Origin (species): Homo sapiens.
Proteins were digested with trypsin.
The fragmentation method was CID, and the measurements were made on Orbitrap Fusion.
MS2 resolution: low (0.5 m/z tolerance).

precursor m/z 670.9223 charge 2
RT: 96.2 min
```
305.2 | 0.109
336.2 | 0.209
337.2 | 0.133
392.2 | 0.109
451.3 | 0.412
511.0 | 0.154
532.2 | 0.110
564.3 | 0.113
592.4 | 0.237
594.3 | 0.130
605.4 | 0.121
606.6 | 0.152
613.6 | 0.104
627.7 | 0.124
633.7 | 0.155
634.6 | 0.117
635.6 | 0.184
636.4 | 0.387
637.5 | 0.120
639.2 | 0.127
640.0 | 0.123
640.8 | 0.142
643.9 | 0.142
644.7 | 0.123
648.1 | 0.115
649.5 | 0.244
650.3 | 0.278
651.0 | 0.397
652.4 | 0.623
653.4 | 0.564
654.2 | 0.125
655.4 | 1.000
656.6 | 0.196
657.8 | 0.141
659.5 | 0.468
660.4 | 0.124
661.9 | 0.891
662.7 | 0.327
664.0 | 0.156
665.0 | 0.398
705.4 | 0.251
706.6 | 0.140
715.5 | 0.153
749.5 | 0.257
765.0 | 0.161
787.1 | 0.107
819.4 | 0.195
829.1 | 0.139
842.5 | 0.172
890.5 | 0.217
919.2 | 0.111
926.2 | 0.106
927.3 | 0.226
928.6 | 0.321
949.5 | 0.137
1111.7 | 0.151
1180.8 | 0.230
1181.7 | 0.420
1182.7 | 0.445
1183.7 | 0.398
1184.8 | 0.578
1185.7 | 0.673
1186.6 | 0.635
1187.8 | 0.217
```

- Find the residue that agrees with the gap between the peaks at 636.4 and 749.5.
  With a residue mass of 113.1, leucine or isoleucine (L/I) matches the gap of 113.1.

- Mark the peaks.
  y1 +K[TMTpro] 451.3, y3 +NA 636.4, y4 +L 749.5, y6 +SL 949.5, b1 +[TMTpro]-S 392.2, b3 +SL 592.4, b4 +L 705.4, b5 +N 819.4, b6 +A 890.5, a3 564.3, parent-18^2 661.9, y3 iso1 637.5, b4 iso1 706.6

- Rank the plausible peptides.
  [TMTpro]-SSLLNAK[TMTpro] [strong]